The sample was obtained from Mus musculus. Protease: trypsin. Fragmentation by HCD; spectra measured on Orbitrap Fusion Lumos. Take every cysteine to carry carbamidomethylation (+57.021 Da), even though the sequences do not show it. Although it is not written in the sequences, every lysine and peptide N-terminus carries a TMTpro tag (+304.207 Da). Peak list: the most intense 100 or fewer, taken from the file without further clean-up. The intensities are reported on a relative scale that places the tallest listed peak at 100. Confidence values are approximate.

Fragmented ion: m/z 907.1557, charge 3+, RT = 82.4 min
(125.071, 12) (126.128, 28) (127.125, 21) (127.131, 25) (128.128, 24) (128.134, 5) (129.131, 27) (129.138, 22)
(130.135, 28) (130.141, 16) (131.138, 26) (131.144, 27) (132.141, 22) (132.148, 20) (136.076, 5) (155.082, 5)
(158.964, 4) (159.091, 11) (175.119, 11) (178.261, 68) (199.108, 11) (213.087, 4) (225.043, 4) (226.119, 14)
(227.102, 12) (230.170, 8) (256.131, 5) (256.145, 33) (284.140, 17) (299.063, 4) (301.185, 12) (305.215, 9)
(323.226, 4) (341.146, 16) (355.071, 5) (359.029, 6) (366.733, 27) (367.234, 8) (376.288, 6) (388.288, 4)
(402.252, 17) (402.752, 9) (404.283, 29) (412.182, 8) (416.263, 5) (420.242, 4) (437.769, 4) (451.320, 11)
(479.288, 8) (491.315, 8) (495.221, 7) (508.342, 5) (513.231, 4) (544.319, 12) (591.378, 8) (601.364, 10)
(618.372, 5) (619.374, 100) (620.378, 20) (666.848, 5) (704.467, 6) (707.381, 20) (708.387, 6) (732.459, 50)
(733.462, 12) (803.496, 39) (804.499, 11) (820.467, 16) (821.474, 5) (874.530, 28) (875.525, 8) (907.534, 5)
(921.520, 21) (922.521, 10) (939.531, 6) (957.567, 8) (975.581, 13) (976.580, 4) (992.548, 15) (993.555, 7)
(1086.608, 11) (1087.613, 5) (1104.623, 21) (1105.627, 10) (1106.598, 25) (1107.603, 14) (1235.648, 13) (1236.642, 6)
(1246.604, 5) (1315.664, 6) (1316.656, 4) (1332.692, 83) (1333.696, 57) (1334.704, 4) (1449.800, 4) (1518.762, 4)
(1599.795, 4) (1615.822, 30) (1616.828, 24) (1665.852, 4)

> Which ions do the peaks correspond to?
[(175.119, "y(1) +R"), (416.263, "y(3) +QL"), (544.319, "y(4) +Q"), (707.381, "y(5) +Y"), (820.467, "y(6) +L"), (921.520, "y(7) +T"), (992.548, "y(8) +A"), (1106.598, "y(9) +N"), (1235.648, "y(10) +E"), (1332.692, "y(11) +P"), (666.848, "y(11)++"), (1518.762, "y(12) +W"), (1615.822, "y(13) +P"), (404.283, "b(1) +V"), (491.315, "b(2) +S"), (619.374, "b(3) +Q"), (732.459, "b(4) +I"), (803.496, "b(5) +A"), (874.530, "b(6) +A"), (975.581, "b(7) +T"), (1104.623, "b(8) +E"), (1315.664, "y(11)-NH3"), (601.364, "b(3)-H2O"), (957.567, "b(7)-H2O"), (1086.608, "b(8)-H2O"), (376.288, "a(1)"), (591.378, "a(3)"), (704.467, "a(4)"), (199.108, "EP-CO internal"), (227.102, "EP internal"), (256.145, "PW-CO internal"), (284.140, "PW internal"), (341.146, "PEN internal"), (412.182, "PENA internal"), (513.231, "PENAT internal"), (136.076, "immonium Y"), (159.091, "immonium W"), (305.215, "tag ion"), (126.128, "reporter ion"), (127.125, "reporter ion"), (127.131, "reporter ion"), (128.128, "reporter ion"), (128.134, "reporter ion"), (129.131, "reporter ion"), (129.138, "reporter ion"), (130.135, "reporter ion"), (130.141, "reporter ion"), (131.138, "reporter ion"), (131.144, "reporter ion"), (132.141, "reporter ion"), (132.148, "reporter ion"), (620.378, "b(3) iso1"), (708.387, "y(5) iso1"), (733.462, "b(4) iso1"), (804.499, "b(5) iso1"), (821.474, "y(6) iso1"), (922.521, "y(7) iso1"), (976.580, "b(7) iso1"), (993.555, "y(8) iso1"), (1087.613, "b(8)-H2O iso1"), (1105.627, "b(8) iso1"), (1107.603, "y(9) iso1"), (1236.642, "y(10) iso1"), (1333.696, "y(11) iso1"), (1334.704, "y(11) iso2"), (1616.828, "y(13) iso1")]

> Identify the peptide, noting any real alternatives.
VSQIAATEPWPENATLYQQLR
Est. probability: 99%

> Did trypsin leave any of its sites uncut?
Zero.

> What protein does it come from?
Metaxin-2 (Mtx2, O88441), residues 9 to 29.